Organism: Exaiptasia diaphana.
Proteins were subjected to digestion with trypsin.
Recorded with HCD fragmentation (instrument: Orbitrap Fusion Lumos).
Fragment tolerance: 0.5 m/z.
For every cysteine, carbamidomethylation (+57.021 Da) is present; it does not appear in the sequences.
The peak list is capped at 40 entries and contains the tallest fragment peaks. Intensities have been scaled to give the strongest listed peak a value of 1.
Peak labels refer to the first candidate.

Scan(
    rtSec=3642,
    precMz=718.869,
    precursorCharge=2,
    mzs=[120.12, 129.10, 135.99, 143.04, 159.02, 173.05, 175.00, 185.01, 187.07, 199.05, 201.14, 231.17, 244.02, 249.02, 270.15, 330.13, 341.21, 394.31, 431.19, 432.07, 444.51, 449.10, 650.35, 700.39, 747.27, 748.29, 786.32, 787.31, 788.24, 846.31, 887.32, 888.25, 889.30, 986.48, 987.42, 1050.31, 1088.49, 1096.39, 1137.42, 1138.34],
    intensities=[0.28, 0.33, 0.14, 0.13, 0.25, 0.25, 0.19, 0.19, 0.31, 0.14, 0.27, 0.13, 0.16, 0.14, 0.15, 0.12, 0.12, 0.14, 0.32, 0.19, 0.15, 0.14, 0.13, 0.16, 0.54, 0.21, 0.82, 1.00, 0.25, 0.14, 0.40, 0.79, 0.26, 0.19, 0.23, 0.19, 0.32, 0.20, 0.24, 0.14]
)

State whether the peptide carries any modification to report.
No.

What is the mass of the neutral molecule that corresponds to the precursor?
The neutral mass is 1435.723 Da, from (m/z − 1.00728) × 2.

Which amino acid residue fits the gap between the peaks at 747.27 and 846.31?
The gap comes to 99.04. The residue that fits is valine (V), residue mass 99.07.

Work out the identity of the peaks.
650.35,y6
747.27,y7 +P
846.31,y8 +V
1050.31,y10 +GF
1137.42,y11 +S
187.07,b2 +SV
787.31,b8
129.10,y1-H2O
159.02,a2
120.12,immonium F
748.29,y7 isotope
788.24,b8 isotope
1138.34,y11 isotope

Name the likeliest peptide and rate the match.
SVLSGFVPEGESTK
Assignment confidence: 99%

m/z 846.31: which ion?
m/z 846.31, ion y8, the last 8 residues (VPEGESTK), charge 1+.